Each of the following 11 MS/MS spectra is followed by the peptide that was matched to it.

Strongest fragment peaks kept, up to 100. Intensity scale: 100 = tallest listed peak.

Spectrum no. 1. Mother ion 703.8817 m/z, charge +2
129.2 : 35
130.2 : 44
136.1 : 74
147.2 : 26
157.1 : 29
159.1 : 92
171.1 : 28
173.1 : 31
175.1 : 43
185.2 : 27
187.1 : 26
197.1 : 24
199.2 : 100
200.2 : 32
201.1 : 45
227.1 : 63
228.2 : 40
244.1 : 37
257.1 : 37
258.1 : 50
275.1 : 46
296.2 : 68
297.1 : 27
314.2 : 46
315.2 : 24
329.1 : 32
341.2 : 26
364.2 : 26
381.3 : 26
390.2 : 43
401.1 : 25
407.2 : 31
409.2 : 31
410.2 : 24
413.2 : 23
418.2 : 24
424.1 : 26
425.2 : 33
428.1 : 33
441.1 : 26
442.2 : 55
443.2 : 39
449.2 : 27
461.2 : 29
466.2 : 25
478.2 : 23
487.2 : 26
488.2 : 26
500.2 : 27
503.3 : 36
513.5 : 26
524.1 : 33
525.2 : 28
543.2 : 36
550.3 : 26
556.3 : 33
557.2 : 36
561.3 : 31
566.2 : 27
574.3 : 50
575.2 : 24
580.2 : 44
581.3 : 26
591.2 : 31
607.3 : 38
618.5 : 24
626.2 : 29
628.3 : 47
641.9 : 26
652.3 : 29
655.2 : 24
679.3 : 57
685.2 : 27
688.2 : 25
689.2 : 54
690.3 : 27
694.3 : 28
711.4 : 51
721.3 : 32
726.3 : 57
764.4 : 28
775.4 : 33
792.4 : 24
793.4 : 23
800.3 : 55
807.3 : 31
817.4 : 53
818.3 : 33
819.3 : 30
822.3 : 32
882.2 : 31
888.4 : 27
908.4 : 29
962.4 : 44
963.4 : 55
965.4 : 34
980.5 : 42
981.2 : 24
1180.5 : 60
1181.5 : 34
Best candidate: LLSLYQDAIDQK
How sure: confident
Next best: nothing close
Labelled peaks:
136.1  immonium Y
147.2  y1
227.1  b2
257.1  y2-18
275.1  y2
296.2  b3-18
314.2  b3
390.2  y3
409.2  b4-18 or y7^2
503.3  y4
574.3  y5
575.2  y5 M+1
689.2  y6
690.3  y6 M+1
817.4  y7
818.3  y7 M+1
980.5  y8
1180.5  y10
1181.5  y10 M+1

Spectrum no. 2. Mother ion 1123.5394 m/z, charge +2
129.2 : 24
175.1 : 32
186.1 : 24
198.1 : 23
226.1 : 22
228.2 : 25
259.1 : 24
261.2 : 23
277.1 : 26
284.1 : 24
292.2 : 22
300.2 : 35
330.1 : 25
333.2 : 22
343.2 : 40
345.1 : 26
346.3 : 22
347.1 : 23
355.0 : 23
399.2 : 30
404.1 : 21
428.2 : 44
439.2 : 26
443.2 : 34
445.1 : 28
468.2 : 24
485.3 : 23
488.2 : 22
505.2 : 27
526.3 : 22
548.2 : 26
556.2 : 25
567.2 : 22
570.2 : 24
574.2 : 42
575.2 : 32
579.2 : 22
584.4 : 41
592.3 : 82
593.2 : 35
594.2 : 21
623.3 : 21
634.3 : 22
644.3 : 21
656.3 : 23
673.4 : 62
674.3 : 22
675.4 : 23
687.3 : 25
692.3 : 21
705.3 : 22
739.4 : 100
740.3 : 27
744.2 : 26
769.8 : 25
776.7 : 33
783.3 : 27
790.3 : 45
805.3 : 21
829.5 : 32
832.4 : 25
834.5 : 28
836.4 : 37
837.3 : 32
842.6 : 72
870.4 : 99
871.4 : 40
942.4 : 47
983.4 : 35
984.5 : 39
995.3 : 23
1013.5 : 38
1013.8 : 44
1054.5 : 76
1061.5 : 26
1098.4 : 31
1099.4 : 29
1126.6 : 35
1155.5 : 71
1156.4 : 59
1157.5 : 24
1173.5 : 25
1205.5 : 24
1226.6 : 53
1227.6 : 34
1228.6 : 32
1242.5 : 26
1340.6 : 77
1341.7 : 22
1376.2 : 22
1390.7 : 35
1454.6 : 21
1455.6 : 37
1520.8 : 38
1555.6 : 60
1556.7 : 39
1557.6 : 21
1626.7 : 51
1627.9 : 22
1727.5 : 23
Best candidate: VGFQSTATNNATALMFSC(+57.02)LGR
How sure: confident
Next best: nothing close
Labelled peaks:
129.2  a2
175.1  y1
345.1  y3
404.1  a4
488.2  y4-17
505.2  y4
592.3  y5
593.2  y5 M+1
673.4  b7-18
739.4  y6
740.3  y6 M+1
870.4  y7
871.4  y7 M+1
983.4  y8
1054.5  y9
1155.5  y10
1156.4  y10 M+1
1226.6  y11
1227.6  y11 M+1
1340.6  y12
1341.7  y12 M+1
1454.6  y13
1555.6  y14
1556.7  y14 M+1
1626.7  y15
1627.9  y15 M+1

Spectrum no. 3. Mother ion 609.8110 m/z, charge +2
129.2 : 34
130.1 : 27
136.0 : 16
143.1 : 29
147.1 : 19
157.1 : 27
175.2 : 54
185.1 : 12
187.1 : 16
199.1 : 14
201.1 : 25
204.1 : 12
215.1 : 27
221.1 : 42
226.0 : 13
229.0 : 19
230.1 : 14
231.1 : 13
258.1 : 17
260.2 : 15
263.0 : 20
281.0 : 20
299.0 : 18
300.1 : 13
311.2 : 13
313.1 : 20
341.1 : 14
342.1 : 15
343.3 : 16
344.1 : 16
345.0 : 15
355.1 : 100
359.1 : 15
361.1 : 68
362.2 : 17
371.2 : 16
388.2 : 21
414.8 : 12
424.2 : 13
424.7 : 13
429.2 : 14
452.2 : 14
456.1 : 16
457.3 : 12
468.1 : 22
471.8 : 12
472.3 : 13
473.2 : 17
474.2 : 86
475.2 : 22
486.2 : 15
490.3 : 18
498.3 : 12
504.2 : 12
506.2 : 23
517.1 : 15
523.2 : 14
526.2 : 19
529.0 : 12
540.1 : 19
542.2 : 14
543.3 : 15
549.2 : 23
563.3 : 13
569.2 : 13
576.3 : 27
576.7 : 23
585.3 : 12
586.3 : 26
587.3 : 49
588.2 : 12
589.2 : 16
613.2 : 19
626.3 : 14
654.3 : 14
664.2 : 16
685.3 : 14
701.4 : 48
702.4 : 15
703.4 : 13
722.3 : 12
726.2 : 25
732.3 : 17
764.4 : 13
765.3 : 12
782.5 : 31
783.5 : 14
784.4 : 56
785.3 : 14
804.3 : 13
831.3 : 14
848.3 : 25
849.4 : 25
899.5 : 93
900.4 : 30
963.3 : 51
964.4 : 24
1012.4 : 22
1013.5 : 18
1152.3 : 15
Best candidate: AALDM(+15.99)NLLGER
How sure: confident
Next best: nothing close
Labelled peaks:
143.1  b2
157.1  y1-18
175.2  y1
361.1  y3
362.2  y3 M+1
371.2  b4
424.7  y7^2
474.2  y4
475.2  y4 M+1
587.3  y5
588.2  y5 M+1
701.4  y6
702.4  y6 M+1
831.3  y7-17
848.3  y7
963.3  y8
964.4  y8 M+1

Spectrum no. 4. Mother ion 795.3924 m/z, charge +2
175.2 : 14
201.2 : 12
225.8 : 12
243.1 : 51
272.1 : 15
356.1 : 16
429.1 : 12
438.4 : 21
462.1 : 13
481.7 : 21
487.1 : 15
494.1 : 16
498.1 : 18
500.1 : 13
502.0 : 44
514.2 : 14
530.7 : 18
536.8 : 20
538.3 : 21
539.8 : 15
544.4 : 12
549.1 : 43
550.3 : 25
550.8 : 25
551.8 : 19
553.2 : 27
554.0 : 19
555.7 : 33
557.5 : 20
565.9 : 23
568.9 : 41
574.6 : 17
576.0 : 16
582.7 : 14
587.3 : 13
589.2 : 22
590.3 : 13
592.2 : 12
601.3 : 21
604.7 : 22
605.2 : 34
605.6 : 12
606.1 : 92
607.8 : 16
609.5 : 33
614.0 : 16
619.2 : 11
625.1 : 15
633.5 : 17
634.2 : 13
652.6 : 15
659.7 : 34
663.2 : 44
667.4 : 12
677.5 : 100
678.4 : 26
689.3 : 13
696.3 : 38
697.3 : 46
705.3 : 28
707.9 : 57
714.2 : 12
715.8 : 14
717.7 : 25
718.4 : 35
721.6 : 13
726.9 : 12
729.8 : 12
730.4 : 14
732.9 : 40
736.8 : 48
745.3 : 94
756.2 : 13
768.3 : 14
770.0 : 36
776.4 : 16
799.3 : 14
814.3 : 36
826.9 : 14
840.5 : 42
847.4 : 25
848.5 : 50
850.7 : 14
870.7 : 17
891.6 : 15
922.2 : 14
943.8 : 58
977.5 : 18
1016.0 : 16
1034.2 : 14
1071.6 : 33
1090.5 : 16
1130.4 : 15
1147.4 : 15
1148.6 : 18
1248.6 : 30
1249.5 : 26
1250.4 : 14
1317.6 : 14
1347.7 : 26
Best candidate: IEVTGNEEIGSGTQR
How sure: fairly confident
Next best: nothing close
Labelled peaks:
175.2  y1
243.1  b2
500.1  b5
587.3  y6-18
605.2  y6
625.1  y12^2
718.4  y7
847.4  y8
1090.5  y10
1147.4  y11
1248.6  y12
1249.5  y12 M+1
1347.7  y13

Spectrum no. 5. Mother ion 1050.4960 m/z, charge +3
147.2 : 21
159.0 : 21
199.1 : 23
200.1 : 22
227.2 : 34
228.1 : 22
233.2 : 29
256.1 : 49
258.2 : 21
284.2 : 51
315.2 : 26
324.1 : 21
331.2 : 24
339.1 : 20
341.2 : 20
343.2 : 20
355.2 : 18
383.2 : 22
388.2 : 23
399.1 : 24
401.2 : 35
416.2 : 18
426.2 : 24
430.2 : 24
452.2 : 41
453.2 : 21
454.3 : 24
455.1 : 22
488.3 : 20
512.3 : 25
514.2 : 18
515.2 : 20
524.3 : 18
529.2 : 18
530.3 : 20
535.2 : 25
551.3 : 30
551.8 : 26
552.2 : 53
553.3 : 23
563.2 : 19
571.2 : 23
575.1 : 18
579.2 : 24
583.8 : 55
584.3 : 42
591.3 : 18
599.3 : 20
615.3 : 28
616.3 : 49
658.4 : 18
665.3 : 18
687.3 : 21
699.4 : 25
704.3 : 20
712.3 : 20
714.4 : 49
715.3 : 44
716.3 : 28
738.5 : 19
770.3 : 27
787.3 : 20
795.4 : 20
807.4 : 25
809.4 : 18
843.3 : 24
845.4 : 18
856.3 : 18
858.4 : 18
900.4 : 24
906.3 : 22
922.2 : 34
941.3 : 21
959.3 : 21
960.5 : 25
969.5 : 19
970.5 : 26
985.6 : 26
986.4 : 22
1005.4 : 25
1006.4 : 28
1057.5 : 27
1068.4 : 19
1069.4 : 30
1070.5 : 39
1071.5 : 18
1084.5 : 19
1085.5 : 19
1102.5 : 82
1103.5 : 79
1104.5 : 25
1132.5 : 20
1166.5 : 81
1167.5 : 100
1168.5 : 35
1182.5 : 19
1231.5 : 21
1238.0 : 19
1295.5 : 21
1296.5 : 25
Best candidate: NLLGM(+15.99)AIEAGELEDPWVEPPEEVYGM(+15.99)TK
How sure: fairly confident
Next best: nothing close
Labelled peaks:
147.2  y1
159.0  immonium W
341.2  b3
452.2  y4
535.2  y9^2
583.8  y10^2
599.3  b6-17
615.3  y5
616.3  b6
714.4  y6
843.3  y7
858.4  b8
1069.4  y9
1166.5  y10
1295.5  y11

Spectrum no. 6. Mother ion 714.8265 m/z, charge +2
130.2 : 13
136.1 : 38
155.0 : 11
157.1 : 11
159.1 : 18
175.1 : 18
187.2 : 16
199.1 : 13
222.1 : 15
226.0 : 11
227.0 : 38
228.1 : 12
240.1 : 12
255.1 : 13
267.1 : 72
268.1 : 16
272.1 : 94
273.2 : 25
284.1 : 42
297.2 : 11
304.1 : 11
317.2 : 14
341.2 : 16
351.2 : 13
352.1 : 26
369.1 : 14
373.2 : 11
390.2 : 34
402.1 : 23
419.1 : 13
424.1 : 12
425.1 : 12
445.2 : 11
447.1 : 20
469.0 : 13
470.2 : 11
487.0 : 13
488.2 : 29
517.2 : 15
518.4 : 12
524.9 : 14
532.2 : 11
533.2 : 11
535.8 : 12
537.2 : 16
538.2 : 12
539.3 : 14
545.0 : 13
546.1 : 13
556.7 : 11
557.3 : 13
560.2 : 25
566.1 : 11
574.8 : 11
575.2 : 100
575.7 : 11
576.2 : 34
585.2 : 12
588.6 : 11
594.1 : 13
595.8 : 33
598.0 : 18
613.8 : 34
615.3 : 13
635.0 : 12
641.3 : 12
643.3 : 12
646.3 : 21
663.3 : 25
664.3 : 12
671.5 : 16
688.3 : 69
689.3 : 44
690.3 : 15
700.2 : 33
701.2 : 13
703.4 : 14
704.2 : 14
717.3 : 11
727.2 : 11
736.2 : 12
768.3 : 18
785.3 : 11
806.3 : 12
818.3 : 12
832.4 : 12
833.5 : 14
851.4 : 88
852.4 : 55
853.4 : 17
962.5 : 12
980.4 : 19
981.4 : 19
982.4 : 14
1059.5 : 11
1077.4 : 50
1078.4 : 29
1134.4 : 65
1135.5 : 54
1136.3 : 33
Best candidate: MYGPEYLSSEPR
How sure: confident
Next best: nothing close
Labelled peaks:
136.1  immonium Y
175.1  y1
255.1  y2-17
267.1  a2
272.1  y2
352.1  b3
488.2  y4
539.3  y9^2
560.2  b5-18
575.2  y5
688.3  y6
851.4  y7
852.4  y7 M+1
980.4  y8
1077.4  y9
1078.4  y9 M+1
1134.4  y10
1135.5  y10 M+1

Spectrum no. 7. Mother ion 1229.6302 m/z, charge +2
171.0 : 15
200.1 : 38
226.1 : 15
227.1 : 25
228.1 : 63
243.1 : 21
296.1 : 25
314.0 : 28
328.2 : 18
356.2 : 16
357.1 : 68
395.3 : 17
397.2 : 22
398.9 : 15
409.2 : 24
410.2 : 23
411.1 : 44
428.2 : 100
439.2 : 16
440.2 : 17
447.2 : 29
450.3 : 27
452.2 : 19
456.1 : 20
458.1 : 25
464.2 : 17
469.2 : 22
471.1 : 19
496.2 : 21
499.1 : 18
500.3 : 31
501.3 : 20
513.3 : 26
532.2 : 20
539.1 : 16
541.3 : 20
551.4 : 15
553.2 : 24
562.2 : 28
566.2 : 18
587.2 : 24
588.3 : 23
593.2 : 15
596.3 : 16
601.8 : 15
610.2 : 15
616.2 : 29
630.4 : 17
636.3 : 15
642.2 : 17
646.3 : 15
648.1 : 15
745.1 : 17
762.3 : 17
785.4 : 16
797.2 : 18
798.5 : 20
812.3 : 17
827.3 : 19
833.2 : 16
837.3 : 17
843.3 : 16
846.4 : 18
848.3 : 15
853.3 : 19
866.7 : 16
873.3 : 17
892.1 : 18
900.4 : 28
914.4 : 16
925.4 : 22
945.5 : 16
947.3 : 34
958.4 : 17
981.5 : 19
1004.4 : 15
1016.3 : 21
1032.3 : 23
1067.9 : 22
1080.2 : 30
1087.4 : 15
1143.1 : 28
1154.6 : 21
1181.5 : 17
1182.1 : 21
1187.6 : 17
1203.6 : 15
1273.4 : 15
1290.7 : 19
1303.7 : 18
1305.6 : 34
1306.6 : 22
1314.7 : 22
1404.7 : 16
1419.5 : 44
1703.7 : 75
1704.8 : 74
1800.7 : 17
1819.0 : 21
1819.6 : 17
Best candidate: NLEAIVDPTTVTMEQVESNIVR
How sure: fairly confident
Next best: nothing close
Labelled peaks:
200.1  a2
228.1  b2
357.1  b3
411.1  b4-17
428.2  b4
501.3  y4
513.3  a5
541.3  b5
588.3  y5
925.4  a9
1187.6  y10-17
1305.6  y11
1306.6  y11 M+1
1404.7  y12
1703.7  y15
1704.8  y15 M+1
1819.0  y16

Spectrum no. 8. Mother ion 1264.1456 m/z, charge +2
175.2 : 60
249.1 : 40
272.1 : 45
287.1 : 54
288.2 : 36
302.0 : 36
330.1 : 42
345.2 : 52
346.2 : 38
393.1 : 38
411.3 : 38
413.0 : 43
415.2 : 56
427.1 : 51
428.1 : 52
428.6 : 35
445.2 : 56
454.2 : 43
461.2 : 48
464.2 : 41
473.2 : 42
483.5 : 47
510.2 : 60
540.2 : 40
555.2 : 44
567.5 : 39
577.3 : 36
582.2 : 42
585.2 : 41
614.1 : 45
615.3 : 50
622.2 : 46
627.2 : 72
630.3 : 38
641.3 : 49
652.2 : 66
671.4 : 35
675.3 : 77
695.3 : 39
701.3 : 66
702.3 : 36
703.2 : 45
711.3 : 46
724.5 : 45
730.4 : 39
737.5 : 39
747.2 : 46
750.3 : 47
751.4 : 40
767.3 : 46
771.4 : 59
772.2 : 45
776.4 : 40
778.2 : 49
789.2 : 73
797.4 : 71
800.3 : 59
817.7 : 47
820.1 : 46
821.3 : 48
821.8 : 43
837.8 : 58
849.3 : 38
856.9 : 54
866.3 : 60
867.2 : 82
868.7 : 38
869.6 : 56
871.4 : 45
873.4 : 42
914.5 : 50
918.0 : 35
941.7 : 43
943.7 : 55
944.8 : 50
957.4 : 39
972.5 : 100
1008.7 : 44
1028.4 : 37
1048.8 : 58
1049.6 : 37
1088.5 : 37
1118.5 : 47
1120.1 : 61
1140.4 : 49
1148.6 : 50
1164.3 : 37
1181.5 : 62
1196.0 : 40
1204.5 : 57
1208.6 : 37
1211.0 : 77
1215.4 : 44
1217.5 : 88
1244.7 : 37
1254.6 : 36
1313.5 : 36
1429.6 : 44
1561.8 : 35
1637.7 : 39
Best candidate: FNTVVNNVVFNDDQFVITSLNK
How sure: fairly confident
Next best: nothing close
Labelled peaks:
461.2  y4
675.3  y6 or b6
789.2  b7

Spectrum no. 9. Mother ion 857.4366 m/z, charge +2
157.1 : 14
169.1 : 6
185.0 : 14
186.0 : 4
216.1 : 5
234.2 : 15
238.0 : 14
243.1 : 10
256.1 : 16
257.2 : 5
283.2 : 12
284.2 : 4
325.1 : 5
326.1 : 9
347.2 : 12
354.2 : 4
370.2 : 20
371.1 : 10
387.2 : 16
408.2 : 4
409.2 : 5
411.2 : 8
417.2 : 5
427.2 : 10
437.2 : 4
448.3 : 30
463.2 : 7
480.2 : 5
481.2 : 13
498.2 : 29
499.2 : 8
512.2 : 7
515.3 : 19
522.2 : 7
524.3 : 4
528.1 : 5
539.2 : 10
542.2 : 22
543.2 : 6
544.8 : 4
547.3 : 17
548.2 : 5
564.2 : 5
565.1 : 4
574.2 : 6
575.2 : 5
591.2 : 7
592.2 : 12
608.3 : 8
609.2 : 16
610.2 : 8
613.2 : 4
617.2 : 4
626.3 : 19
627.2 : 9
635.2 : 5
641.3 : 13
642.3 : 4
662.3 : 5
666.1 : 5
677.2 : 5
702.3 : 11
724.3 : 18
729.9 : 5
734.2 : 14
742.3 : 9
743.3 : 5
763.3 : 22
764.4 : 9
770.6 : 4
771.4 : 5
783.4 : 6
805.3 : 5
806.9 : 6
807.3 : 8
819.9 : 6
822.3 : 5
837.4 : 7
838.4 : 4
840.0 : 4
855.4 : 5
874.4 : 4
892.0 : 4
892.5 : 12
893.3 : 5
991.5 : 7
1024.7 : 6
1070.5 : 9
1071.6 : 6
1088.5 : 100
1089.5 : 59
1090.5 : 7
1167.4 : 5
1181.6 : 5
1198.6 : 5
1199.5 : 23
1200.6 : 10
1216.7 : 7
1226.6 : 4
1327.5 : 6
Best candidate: SPANQQPVETDVTLSK
How sure: confident
Next best: nothing close
Labelled peaks:
157.1  a2
185.0  b2
216.1  y2-18
234.2  y2
238.0  b3-18
256.1  b3
347.2  y3
370.2  b4
448.3  y4
480.2  b5-18
481.2  b5-17
498.2  b5
499.2  b5 M+1
544.8  y10^2
547.3  y5
548.2  y5 M+1
608.3  b6-18
609.2  b6-17
610.2  b6-17 M+1
626.3  b6
627.2  b6 M+1
662.3  y6
729.9  y13^2
763.3  y7
764.4  y7 M+1
822.3  b8
874.4  y8-18
892.5  y8
893.3  y8 M+1
991.5  y9
1070.5  y10-18
1088.5  y10
1089.5  y10 M+1
1167.4  b11
1198.6  y11-18
1199.5  y11-17
1200.6  y11-17 M+1
1216.7  y11

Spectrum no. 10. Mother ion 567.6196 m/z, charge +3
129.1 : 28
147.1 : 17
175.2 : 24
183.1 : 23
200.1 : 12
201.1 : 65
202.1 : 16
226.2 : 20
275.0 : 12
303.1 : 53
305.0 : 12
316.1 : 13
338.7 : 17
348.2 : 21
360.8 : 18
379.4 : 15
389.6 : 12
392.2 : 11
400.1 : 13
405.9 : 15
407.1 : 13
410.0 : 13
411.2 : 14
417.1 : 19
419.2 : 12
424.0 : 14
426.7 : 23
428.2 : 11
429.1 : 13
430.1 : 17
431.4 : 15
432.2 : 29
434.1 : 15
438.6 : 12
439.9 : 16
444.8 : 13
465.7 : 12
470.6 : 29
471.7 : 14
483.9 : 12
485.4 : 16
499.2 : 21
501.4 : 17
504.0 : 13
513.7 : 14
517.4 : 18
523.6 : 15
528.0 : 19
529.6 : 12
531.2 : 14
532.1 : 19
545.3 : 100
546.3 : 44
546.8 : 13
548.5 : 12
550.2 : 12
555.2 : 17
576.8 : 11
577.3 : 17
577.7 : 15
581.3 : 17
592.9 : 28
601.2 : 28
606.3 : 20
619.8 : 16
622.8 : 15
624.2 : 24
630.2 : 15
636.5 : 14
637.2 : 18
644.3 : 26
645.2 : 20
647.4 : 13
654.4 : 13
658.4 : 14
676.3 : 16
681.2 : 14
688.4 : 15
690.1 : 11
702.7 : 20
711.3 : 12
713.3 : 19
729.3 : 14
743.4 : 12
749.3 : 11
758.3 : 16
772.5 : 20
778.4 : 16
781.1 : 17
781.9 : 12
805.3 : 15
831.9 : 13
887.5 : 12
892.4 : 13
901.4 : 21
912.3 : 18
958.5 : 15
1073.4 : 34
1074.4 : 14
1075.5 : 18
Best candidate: EVAEAKDGEQVLEQR
How sure: fairly confident
Next best: nothing close
Labelled peaks:
175.2  y1
201.1  a2
303.1  y2
429.1  b4
432.2  y3
545.3  y4
546.3  y4 M+1
601.2  y10^2
644.3  y5
743.4  b7
901.4  y7
958.5  y8
1073.4  y9
1074.4  y9 M+1

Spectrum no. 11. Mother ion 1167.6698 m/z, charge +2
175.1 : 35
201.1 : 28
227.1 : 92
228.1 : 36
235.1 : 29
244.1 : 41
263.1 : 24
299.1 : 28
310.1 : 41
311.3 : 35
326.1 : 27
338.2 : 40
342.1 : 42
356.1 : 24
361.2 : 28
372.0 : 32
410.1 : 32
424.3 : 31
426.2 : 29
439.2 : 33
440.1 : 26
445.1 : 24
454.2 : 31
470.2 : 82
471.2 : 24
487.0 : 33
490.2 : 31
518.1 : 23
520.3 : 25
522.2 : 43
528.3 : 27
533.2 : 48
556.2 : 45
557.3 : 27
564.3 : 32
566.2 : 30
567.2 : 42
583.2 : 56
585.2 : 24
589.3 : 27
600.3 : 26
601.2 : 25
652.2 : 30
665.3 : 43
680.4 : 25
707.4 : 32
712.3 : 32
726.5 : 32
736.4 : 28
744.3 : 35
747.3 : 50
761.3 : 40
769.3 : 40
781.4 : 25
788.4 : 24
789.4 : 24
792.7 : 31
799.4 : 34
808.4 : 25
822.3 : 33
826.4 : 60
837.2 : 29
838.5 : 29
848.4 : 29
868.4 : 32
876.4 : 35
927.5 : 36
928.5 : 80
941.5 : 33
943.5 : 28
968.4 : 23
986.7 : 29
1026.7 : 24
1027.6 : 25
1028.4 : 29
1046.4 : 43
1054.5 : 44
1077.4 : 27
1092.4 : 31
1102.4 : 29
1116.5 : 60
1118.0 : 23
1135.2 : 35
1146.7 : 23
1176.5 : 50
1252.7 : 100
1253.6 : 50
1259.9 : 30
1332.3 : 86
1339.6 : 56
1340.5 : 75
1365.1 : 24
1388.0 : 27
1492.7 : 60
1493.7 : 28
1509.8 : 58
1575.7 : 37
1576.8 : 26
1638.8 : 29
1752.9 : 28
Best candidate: ILQDILEGISPEVKPLVISDR
How sure: confident
Next best: nothing close
Labelled peaks:
175.1  y1
227.1  b2
338.2  b3-17
470.2  b4
471.2  b4 M+1
490.2  y4
566.2  b5-17
583.2  b5
589.3  y5
781.4  y7-18
799.4  y7
808.4  b7-17
876.4  y16^2
927.5  y8
1026.7  y9
1054.5  y19^2
1252.7  y11
1253.6  y11 M+1
1339.6  y12
1509.8  y14
1638.8  y15

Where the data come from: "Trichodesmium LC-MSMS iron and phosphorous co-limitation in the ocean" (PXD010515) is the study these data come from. The sample under study is from Trichodesmium erythraeum IMS101. Proteins extracted, embedded in polyacrylamide tube gel, reduced, alkylated, trypsin digested, peptides extracted; label-free LC-MS/MS on Orbitrap Fusion. Sample conditions: strain: IMS101. Protease: trypsin. Instrument for these spectra: Orbitrap Fusion. The fragment scans are low resolution (about ±0.5 m/z).